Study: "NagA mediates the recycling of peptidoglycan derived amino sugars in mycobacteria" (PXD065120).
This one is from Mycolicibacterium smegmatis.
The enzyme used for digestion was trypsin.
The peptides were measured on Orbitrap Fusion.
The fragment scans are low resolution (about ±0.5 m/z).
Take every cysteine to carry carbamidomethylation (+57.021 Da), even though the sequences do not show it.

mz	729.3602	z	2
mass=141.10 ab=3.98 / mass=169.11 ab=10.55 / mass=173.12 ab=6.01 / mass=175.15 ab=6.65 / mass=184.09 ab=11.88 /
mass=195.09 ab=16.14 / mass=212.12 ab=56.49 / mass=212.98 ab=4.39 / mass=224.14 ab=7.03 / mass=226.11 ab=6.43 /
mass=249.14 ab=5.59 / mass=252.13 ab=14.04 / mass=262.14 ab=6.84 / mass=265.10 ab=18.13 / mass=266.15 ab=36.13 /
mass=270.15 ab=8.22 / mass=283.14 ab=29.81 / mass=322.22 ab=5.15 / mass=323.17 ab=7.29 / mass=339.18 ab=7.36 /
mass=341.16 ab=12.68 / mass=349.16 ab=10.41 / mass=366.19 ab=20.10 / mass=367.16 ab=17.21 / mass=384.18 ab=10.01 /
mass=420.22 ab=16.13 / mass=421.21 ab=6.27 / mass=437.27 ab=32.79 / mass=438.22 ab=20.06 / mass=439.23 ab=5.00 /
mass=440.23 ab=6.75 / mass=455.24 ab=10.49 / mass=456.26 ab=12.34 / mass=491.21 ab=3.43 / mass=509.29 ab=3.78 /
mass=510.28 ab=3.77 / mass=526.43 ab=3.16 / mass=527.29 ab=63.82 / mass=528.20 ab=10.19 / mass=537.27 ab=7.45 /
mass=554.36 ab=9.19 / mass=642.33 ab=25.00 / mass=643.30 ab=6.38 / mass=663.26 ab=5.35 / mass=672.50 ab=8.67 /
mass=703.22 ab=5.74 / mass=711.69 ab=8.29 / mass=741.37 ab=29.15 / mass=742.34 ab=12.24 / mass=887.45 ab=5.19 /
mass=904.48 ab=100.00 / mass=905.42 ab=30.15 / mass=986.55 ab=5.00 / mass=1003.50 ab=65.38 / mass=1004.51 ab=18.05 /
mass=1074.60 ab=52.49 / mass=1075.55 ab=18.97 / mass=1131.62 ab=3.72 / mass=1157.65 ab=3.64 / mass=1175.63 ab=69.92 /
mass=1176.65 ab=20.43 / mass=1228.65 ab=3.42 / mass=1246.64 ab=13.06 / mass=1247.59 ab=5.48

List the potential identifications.
NPATAVYVDAGHSR
How sure: 99%

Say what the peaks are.
175.15 y1+; 184.09 a2+; 195.09 b2-NH3+; 212.12 b2+; 262.14 y2+; 265.10 b3-H2O+; 266.15 b3-NH3+; 283.14 b3+; 366.19 b4-H2O+; 384.18 b4+; 437.27 b5-H2O+; 455.24 b5+; 456.26 y4+; 509.29 y5-H2O+; 526.43 a6+; 527.29 y5+; 528.20 y5+ isotope; 537.27 b6-NH3+; 554.36 b6+; 642.33 y6+; 643.30 y6+ isotope; 672.50 y13++; 741.37 y7+; 742.34 y7+ isotope; 887.45 y8-NH3+; 904.48 y8+; 905.42 y8+ isotope; 986.55 y9-NH3+; 1003.50 y9+; 1004.51 y9+ isotope; 1074.60 y10+; 1075.55 y10+ isotope; 1157.65 y11-H2O+; 1175.63 y11+; 1176.65 y11+ isotope; 1228.65 y12-H2O+; 1246.64 y12+; 1247.59 y12+ isotope